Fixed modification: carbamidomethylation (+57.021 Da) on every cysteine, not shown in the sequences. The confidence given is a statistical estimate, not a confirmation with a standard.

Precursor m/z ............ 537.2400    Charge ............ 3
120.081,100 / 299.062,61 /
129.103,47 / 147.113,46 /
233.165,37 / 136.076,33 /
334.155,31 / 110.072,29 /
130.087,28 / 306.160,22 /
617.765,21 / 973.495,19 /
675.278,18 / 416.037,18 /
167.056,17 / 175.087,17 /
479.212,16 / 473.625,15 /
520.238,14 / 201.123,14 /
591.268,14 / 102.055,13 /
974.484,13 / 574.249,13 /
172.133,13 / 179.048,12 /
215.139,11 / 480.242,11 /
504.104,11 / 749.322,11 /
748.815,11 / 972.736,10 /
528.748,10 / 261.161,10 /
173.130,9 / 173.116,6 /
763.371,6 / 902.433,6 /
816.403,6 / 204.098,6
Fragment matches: [(120.081, "immonium F"), (129.103, "y1-H2O"), (147.113, "y1"), (233.165, "a2"), (110.072, "immonium H"), (130.087, "y1-NH3"), (617.765, "y12++"), (675.278, "y13++"), (520.238, "b5"), (591.268, "y5-NH3"), (102.055, "immonium E"), (574.249, "y11++"), (480.242, "y4"), (749.322, "y14++ M+1"), (748.815, "y14++"), (261.161, "b2"), (816.403, "y7")]
Top hit: IFDSGGGCAHQFGEK
How sure: confident, 99%
PTMs: only the fixed ones
Error: -0.6 ppm
Cleavages seen: 8 of 14
Measured neutral mass: 1608.698 Da

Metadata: Taxon: Homo sapiens. Sample details: method: Q Exactive, LC-MS/MS. For digestion, trypsin was used. The data were collected using HCD fragmentation.